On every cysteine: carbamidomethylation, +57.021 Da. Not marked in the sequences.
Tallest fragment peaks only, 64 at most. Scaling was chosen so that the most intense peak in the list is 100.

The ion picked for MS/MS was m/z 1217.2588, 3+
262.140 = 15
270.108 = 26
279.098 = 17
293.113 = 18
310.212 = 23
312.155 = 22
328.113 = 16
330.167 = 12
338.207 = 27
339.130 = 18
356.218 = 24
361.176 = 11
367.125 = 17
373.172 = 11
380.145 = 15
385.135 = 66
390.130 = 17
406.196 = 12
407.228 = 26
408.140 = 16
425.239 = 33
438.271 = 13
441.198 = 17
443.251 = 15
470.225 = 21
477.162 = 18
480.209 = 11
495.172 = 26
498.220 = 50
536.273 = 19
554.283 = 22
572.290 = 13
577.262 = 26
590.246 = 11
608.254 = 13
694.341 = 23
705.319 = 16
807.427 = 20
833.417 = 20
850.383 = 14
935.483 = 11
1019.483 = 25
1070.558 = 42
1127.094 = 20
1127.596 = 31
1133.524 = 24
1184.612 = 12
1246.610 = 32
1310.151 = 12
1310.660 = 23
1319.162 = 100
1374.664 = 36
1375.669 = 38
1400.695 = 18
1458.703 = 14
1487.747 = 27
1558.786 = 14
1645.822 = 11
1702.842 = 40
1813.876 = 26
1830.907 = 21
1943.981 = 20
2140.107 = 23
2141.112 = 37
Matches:
#1 ELLSEYDYPGDDLPVIQGSALGALNGEKQWEDK	0.99
Mods: none | Molecular formula: C162H245N39O57 | Monoisotopic mass: 3648.7472 Da | Explained intensity: 82% | Backbone bonds with an ion: 22 of 32 | Protein match: Elongation factor Tu (tuf, B6ENS0) | Location: 156-188 | Observed mass: 3648.755 Da
Labelled peaks: 262.14 y2, 270.11 internal PGD, 279.10 internal YD, 293.11 internal EY, 310.21 internal LPV, 312.16 internal LSE-18, 330.17 internal LSE, 338.21 b3-18, 356.22 b3, 373.17 y3-18, 380.15 internal SEY, 385.14 internal PGDD, 390.13 internal EYD-18, 408.14 internal EYD, 425.24 b4-18, 438.27 internal PVIQ, 441.20 internal DDLP, 443.25 b4, 495.17 internal SEYD, 498.22 internal PGDDL, 554.28 b5-18, 572.29 b5, 577.26 y4, 705.32 y5, 833.42 y6, 850.38 b7, 1019.48 y8, 1070.56 y20^2, 1127.09 y21^2, 1127.60 y21^2 13C, 1133.52 y9, 1184.61 y22^2, 1246.61 y10, 1310.15 y25-18^2, 1310.66 y25-17^2, 1319.16 y25^2, 1374.66 y12, 1375.67 y12 13C, 1400.70 y26^2, 1487.75 y13, 1558.79 y14, 1645.82 y15, 1702.84 y16, 1813.88 y17-17, 1830.91 y17, 1943.98 y18, 2140.11 y20, 2141.11 y20 13C

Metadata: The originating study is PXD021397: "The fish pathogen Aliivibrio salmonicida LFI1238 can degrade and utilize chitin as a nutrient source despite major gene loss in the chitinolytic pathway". The sample originates from Aliivibrio salmonicida LFI1238. Recorded for this sample: strain: LFI1238; medium: minimal medium with 1% beta-chitin as sole carbon source; time: mid-exponential phase. Enzymatic digestion was performed using trypsin. Fragmentation: HCD; instrument: Q Exactive.